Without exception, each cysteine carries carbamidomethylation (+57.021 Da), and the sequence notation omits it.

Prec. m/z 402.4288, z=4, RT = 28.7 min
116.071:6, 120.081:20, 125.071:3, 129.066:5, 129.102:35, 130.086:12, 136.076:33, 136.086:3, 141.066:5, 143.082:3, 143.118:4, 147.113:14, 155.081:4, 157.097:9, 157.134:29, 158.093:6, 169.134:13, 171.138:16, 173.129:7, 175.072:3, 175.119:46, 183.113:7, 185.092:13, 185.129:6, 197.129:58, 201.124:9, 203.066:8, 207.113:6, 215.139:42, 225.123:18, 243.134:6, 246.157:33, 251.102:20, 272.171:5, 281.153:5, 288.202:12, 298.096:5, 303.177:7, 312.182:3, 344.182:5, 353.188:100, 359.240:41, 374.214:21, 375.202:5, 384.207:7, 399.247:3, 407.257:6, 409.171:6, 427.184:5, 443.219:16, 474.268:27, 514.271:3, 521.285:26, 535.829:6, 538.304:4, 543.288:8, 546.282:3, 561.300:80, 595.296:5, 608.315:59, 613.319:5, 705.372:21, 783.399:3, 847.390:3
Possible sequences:
1) ALDYCHSM[+15.9949]GIMHR (high)
Modifications: oxidation on M8 | Elemental formula: C66H103N21O20S3 | Calculated mass: 1605.6850 Da | Mass error: +0.7 ppm | Bonds covered: 6 of 12
Fragment assignments: 175.119 y1 | 312.182 y2 | 443.219 y3 | 613.319 y5 | 847.390 y7 | 185.129 b2 | 158.093 y1-NH3 | 783.399 y7-CH4SO | 157.134 a2 | 136.076 Imm-Y

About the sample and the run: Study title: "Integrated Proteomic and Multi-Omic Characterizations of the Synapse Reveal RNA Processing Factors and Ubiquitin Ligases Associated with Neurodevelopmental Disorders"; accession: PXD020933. The study's record names Homo sapiens and Mus musculus. Protease: trypsin. Instrument and fragmentation method: Q Exactive, HCD.